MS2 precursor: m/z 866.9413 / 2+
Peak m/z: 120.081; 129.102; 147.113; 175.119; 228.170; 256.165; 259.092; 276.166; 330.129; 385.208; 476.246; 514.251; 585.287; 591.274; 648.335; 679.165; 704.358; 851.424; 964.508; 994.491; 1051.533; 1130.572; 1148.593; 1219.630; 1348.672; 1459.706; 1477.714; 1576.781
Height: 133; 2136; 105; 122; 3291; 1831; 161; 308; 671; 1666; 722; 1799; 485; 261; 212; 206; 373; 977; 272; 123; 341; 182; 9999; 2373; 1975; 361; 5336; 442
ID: (cam)-VVEEAPSIFLDAETR - 80%
Fragment assignments: [(175.119, "y1 +R"), (276.166, "y2 +T"), (476.246, "y4 +AE"), (591.274, "y5 +D"), (704.358, "y6 +L"), (851.424, "y7 +F"), (964.508, "y8 +I"), (1051.533, "y9 +S"), (1148.593, "y10 +P"), (1219.630, "y11 +A"), (1348.672, "y12 +E"), (1477.714, "y13 +E"), (1576.781, "y14 +V"), (256.165, "b2 +(cam)-VV"), (385.208, "b3 +E"), (514.251, "b4 +E"), (585.287, "b5 +A"), (1130.572, "y10-H2O"), (1459.706, "y13-H2O"), (129.102, "a1"), (228.170, "a2"), (259.092, "int. EE"), (330.129, "int. EEA"), (120.081, "imm F")]

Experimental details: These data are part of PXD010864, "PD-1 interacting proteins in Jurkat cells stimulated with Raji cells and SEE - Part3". The sample under study is from Homo sapiens. Sample details: strain: Jurkat T cells with Raji B cells; material: cell lysate; extract: Strep-Tactin affinity purification of PD-1 complexes. Enzyme: trypsin. The peptides were measured on Orbitrap Fusion Lumos. Note that fragments of known charge are reported as if singly charged.